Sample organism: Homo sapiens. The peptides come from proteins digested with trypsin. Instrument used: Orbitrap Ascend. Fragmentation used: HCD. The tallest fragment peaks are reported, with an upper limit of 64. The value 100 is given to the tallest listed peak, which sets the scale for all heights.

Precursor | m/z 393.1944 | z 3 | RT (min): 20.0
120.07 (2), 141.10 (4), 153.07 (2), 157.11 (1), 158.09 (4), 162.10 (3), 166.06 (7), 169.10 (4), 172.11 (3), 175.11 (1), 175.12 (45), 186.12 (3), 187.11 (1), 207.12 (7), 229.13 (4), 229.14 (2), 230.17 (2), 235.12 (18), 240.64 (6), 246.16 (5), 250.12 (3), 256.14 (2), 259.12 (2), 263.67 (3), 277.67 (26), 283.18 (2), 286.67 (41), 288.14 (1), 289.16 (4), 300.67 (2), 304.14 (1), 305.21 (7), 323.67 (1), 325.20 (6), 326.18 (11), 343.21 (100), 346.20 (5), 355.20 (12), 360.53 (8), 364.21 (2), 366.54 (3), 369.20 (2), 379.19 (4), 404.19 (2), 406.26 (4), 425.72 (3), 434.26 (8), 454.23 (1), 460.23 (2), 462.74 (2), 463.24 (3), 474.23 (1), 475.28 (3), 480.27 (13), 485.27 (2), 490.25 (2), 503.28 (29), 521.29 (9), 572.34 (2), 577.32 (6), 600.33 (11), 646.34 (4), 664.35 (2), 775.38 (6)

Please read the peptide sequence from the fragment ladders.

For precursor m/z 393.1944 and charge 3+: neutral mass 1176.561 Da.

Take water plus a proton (19.018) as the start and read the y series from the C-terminus:
y1 175.12: +156.10 = R
y2 246.16: +71.04 = A
y3 343.21: +97.05 = P
y4 480.27: +137.06 = H
y5 577.32: +97.05 = P
Delta mass, final y ion to intact peptide (MH+): 600.25 = a stretch of undetermined residues

Putting the steps together: (600.25 Da)PHPAR. This is not a full sequence.

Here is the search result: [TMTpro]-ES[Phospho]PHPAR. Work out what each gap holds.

The gap of 600.25 is [TMTpro]-ES[Phospho], calculated 600.248.
The whole peptide comes to 1176.561 Da, against 1176.561 measured.

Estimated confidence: 99%
Peak labels: y1 +R 175.12, y2 +A 246.16, y3 +P 343.21, y3++ 172.11, y4 +H 480.27, y4++ 240.64, y5 +P 577.32, y5++ 289.16, b1 +[TMTpro]-E 434.26, y1-H2O 157.11, y1-NH3 158.09, y2-NH3 229.13, y3-H2O 325.20, y3-NH3 326.18, y4-NH3 463.24, y6-H3PO4 646.34, y6-H3PO4++ 323.67, b2-H3PO4 503.28, b3-H3PO4 600.33, b4-H3PO4++ 369.20, a1 406.26, p-H3PO4+++ 360.53, int PA-CO 141.10, int PA 169.10, int PH-CO 207.12, int PH 235.12, whole tag 305.21